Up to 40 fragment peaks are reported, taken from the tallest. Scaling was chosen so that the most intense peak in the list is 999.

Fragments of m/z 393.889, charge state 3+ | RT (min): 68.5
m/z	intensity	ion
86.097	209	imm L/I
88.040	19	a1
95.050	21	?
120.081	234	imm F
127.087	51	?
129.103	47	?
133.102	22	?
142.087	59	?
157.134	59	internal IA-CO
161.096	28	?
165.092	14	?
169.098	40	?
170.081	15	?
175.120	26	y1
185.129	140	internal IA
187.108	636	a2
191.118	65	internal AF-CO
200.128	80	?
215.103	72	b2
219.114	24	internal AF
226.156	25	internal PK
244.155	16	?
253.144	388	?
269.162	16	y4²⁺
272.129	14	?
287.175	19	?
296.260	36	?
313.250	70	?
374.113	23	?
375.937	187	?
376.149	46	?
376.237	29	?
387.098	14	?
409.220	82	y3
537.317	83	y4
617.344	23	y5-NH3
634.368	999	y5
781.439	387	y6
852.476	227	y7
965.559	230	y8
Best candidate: DVIAFPKSFR
Match confidence: 99%
Chemical formula: C56H86N14O14 | Calculated monoisotopic mass: 1178.6448 Da | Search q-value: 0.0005 | Protein's organism: Homo sapiens

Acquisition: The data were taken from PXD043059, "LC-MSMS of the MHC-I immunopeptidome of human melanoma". The sample was sourced from Homo sapiens. Experimental condition: extract: MHC class I immunoprecipitated peptides. Digestion enzyme: none used. Analysis was carried out on orbitrap.